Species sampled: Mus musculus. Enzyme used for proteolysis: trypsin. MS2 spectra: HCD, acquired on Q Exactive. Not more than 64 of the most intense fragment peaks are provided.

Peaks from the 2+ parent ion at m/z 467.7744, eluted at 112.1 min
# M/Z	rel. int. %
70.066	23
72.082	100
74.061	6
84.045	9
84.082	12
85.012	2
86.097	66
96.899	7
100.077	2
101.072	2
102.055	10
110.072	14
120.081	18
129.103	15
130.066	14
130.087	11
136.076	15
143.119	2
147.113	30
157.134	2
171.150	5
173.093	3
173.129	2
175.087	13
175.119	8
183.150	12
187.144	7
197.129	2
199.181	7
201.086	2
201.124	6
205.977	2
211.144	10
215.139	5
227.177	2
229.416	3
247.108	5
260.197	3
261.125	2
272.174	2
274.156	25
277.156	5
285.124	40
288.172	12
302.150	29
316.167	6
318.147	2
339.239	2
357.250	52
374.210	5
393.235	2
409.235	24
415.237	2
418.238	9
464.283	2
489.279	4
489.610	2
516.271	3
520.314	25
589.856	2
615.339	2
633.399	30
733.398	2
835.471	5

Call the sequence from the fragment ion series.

For precursor m/z 467.7744 and charge 2+: neutral mass 933.534 Da.

y ladder, starting at 19.018 for water plus a proton, read from the C-terminus:
y1 147.113: +128.095 = K
y2 260.197: +113.084 = L/I
y3 357.250: +97.053 = P
y4 520.314: +163.064 = Y
y5 633.399: +113.085 = L/I
y ion 835.471: +202.072 = possibly A + M, or D + S
Intact peptide (MH+) less the final y ion: 99.07 = V

b ladder, read from the N-terminal end, beginning with a proton (1.007):
b ion 302.150: +301.143 = an open gap
b ion 415.237: +113.087 = L/I

Partial sequence: V[202.072]LYPLK. I and L are not distinguished.

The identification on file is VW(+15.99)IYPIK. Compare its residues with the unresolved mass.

202.072: W(+15.99), 202.074 by calculation
Total: 933.532 Da calculated, 933.534 Da from the precursor.

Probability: 90%
Explained peaks: imm. P = 70.066 | imm. V = 72.082 | imm. K-NH3 = 84.082 | imm. L/I = 86.097 | y1-H2O = 129.103 | y1-NH3 = 130.087 | imm. Y = 136.076 | y1 = 147.113 | PI-CO internal = 183.150 | PI internal = 211.144 | y2 = 260.197 | YP internal = 261.125 | a2 = 274.156 | IY internal = 277.156 | W(+15.99)I-CO internal = 288.172 | b2 = 302.150 | W(+15.99)I internal = 316.167 | y3-H2O = 339.239 | y3 = 357.250 | IYP internal = 374.210 | b3 = 415.237 | y6++ = 418.238 | y4 = 520.314 | y5 = 633.399 | y6 = 835.471